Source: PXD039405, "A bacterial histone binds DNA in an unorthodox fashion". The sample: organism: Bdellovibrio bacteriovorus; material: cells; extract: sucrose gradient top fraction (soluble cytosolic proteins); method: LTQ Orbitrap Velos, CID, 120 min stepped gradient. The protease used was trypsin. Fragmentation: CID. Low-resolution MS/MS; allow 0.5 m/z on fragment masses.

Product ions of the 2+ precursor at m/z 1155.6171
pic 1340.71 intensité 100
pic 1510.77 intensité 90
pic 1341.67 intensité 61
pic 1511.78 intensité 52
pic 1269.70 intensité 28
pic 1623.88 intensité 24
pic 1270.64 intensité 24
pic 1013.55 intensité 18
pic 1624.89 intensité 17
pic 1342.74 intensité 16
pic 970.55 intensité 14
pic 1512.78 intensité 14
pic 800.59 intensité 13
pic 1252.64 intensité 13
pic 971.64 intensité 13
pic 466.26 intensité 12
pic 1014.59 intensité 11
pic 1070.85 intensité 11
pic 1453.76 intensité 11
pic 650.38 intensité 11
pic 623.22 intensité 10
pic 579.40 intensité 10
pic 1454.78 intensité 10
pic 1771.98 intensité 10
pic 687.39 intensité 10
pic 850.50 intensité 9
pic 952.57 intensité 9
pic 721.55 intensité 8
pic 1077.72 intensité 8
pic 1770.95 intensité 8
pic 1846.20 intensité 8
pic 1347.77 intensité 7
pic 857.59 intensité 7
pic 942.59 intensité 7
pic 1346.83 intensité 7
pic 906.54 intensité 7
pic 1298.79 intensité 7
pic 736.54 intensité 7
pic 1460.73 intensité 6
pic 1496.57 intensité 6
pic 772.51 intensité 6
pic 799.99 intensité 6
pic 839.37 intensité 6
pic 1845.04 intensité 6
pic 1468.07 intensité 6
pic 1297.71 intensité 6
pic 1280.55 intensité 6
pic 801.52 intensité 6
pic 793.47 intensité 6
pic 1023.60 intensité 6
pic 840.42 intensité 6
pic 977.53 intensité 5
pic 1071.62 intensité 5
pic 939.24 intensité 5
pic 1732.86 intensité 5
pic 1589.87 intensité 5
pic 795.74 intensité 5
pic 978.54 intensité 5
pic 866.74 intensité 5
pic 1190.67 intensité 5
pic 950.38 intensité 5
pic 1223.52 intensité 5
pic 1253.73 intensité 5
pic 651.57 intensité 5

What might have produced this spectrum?
IGIGAQM(ox)IGIAQGAYEAALGYVK
Confidence: high, 99%

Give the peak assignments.
  466.26 y4
  579.40 y5
  650.38 y6
  721.55 y7
  850.50 y8
  1013.55 y9
  1269.70 y12
  1340.71 y13
  1453.76 y14
  1510.77 y15
  1623.88 y16
  1770.95 y17
  1070.85 y21 2+
  687.39 b7
  800.59 b8
  857.59 b9
  970.55 b10
  1297.71 b14
  1460.73 b15
  1589.87 b16
  1845.04 b19
  1252.64 y12-NH3
  839.37 b9-H2O
  952.57 b10-H2O
  1023.60 b11-H2O
  772.51 a8
  942.59 a10
  651.57 y6 13C
  801.52 b8 13C
  1014.59 y9 13C
  1253.73 y12-NH3 13C
  1270.64 y12 13C
  1341.67 y13 13C
  1454.78 y14 13C
  1511.78 y15 13C
  1624.89 y16 13C
  1771.98 y17 13C
  1846.20 b19 13C

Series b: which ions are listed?
b7, b8, b9, b10, b14, b15, b16 and b19.

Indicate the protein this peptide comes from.
Short/branched chain specific acyl-CoA dehydrogenase, mitochondrial (AZI85_09590, A0A150WE35, Bdellovibrio bacteriovorus), residues 252 to 274; it is shared, with other genes numbering 2.

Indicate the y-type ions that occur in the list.
y4, y5, y6, y7, y8, y9, y12, y13, y14, y15, y16, y17 and y21.

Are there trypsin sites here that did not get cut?
It has none.